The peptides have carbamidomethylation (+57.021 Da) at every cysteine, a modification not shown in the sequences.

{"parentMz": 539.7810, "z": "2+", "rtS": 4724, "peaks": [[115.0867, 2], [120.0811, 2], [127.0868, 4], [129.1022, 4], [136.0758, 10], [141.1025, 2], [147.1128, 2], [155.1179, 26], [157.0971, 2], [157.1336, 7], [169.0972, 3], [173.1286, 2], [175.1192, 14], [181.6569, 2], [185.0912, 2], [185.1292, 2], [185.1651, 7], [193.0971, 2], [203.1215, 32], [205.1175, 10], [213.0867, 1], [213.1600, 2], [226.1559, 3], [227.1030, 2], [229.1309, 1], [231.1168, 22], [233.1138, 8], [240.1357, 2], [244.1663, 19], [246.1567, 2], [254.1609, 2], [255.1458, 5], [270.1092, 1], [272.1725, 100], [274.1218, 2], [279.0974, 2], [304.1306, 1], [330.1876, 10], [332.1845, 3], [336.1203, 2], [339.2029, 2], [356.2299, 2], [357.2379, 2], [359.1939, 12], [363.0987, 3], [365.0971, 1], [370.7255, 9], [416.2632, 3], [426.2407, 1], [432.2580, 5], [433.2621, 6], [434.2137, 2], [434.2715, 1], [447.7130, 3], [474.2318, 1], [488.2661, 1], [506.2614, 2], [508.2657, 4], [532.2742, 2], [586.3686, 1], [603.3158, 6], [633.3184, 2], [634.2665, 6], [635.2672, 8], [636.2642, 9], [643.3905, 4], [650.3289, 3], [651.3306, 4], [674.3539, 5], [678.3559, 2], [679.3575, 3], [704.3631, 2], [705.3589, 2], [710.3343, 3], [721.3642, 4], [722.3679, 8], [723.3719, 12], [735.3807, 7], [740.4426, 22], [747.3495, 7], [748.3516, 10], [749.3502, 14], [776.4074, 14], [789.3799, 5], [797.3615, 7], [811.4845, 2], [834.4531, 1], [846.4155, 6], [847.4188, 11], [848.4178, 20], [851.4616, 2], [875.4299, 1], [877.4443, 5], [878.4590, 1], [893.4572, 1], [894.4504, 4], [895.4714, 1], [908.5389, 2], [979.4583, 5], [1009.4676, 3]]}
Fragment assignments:
- y1 +R, 175.1192
- y2 +A, 246.1567
- y4 +VA, 416.2632
- y6 +FD, 678.3559
- y7 +G, 735.3807
- y8 +V, 834.4531
- y2-NH3, 229.1309
- b2-H2O, 227.1030
- imm F, 120.0811
Proposed sequence: [Acetyl]-TTVGFDVAAR
Confidence in the match: 0.90
Alternative assignments: n/a
Modifications: acetylation on the N-terminus | Formula: C47H75N13O16 | Explained intensity: 6% | Bond coverage: 6 of 9 | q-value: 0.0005 | Protein: 4-hydroxy-tetrahydrodipicolinate synthase (dapA, P9WP25) | Species: Mycobacterium tuberculosis | Residues whose order the peaks leave open: T1-T2, F5-D6, V7-A8
Apparently also in the isolation window: VMVICSDPR [z=2] - b2 231.1168, y2 272.1725, b3 330.1876, y4 474.2318, y5 634.2665, y6 747.3495, y7 846.4155

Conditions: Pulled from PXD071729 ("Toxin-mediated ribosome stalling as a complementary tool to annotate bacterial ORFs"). Derived from Mycobacterium tuberculosis H37Rv. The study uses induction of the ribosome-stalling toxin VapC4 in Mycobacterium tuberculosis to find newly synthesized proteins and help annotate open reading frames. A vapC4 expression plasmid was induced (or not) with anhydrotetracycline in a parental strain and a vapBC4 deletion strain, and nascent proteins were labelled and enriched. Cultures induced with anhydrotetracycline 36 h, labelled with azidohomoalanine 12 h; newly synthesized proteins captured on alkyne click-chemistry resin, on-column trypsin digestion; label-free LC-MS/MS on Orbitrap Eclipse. Protein cleavage by trypsin. The instrument was Orbitrap Eclipse.